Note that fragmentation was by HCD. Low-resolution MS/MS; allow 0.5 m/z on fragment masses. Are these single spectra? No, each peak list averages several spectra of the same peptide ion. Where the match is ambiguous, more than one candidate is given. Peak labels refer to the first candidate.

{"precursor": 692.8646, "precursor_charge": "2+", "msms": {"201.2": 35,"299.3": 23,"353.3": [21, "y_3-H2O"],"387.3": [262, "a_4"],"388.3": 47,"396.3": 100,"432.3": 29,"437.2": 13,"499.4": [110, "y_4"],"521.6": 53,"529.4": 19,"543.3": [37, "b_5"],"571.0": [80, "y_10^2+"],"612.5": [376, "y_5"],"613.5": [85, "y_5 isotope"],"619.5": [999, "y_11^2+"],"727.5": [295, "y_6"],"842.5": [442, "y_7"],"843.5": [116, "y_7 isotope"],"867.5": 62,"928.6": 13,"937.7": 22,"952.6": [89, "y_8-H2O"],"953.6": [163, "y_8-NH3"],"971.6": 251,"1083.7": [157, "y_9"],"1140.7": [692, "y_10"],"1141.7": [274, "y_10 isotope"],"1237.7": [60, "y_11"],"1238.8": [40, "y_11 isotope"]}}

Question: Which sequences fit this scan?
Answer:
* FPGIQDDLQPVR (near certain, 99%)